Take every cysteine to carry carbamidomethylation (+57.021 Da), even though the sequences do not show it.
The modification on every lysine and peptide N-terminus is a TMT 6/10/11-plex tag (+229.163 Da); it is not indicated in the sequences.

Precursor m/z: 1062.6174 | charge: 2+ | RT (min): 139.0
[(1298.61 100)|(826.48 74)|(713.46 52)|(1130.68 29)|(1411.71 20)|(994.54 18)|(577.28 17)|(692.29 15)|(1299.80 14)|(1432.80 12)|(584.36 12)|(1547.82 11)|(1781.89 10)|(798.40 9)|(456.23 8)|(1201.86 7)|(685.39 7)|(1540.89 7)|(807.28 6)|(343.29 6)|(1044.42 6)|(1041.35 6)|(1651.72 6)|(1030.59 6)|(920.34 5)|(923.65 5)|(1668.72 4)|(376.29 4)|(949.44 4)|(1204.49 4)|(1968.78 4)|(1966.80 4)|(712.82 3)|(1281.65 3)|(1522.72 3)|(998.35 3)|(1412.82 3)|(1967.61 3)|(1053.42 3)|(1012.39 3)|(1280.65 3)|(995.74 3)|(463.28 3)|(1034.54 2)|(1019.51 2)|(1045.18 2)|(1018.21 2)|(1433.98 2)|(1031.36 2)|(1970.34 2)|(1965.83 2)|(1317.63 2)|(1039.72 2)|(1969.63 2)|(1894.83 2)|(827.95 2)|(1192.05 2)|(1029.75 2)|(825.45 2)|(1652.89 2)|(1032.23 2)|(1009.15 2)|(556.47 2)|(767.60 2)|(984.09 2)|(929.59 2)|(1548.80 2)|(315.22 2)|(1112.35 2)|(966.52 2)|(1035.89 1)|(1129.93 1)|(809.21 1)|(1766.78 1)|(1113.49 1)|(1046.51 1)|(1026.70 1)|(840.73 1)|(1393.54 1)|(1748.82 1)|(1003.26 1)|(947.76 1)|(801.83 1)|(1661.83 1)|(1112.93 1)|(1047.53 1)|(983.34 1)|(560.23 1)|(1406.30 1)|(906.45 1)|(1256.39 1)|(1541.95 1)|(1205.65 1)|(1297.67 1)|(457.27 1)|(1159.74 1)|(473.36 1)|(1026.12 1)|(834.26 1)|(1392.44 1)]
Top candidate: ILQELPAPLLDDNSK
Estimated confidence: 99%
Mods: only the fixed ones | Elemental formula: C90[13C]8H164N20[15N]2O29 | Error: -1.9 ppm | Matched intensity: 75% | Bond coverage: 13 of 14 | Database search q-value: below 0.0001 | Species: Mus musculus | Precursor neutral mass: 2123.220 Da | Residues whose order the peaks leave open: P8-L9
Marked peaks:
343.29  b1
376.29  y1
456.23  b2
457.27  b2 13C
463.28  y2
577.28  y3
584.36  b3
685.39  a4
692.29  y4
713.46  b4
798.40  a5
807.28  y5
826.48  b5
920.34  y6
923.65  b6
994.54  b7
1130.68  y8
1280.65  y10-18
1281.65  y10-17
1298.61  y10
1317.63  b10
1411.71  y11
1412.82  y11 13C
1432.80  b11
1433.98  b11 13C
1522.72  y12-18
1540.89  y12
1541.95  y12 13C
1547.82  b12
1548.80  b12 13C
1651.72  y13-17
1652.89  y13-17 13C
1661.83  b13
1668.72  y13
1781.89  y14

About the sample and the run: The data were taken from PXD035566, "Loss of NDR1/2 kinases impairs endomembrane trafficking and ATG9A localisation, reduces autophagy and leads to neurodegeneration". The material is from Mus musculus. Recorded for this sample: strain: C57BL/6J background; material: hippocampus; time: postnatal day 20; extract: total proteome (phospho-enrichment flow-through), high-pH reversed-phase fraction; tmt mix: 5 control and 5 Ndr1/2 double knockout hippocampi; fraction: high-pH fraction 4. Protease: trypsin. Instrument used: Orbitrap Eclipse. Fragmentation used: CID. MS2 resolution: low (0.5 m/z tolerance).